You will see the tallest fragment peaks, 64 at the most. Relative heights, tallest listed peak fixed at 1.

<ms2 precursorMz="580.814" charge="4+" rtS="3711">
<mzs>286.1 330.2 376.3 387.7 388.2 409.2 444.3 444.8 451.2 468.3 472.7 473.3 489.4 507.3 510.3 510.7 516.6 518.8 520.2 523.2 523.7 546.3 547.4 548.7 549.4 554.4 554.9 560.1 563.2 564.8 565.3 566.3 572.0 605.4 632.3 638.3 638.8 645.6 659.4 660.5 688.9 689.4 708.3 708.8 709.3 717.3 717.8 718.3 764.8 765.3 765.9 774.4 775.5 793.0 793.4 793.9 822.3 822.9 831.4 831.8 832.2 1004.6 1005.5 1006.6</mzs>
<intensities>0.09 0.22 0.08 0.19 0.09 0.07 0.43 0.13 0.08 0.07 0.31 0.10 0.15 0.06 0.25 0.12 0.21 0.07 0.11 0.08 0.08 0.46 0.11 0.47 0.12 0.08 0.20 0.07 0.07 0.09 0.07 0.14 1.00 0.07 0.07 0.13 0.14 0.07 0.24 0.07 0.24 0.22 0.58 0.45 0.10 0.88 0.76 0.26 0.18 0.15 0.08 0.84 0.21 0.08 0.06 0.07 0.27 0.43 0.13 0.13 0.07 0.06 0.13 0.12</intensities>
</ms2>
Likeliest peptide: [+304.2071]-AIGIDLGTTNSAVAAHDPHR
Match confidence: very strong
PTMs: a TMTpro tag on the N-terminus
Formula: C93[13C]7H163N29[15N]2O32
Calculated mass: 2319.2256 Da
Taxon: Streptomyces formicae
Measured neutral mass: 2319.227 Da
Labelled peaks: y3 409.2, y12++ 638.8, y13++ 688.9, y14++ 717.3, y15+++ 516.6, y16++ 831.4, y16+++ 554.9, b1 376.3, b2 489.4, b3 546.3, b4 659.4, b5 774.4, b18++ 1005.5, y4-NH3 507.3, b3 M+1 547.4, b4 M+1 660.5, b5 M+1 775.5

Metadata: In terms of species, the sample is from Streptomyces formicae. Experimental condition: material: whole-cell biomass; medium: SFM agar; time: 5 days growth. Digestion of the proteins employed trypsin. The measurements used Orbitrap Eclipse as the mass spectrometer and CID for fragmentation. Low-resolution MS/MS; allow 0.5 m/z on fragment masses.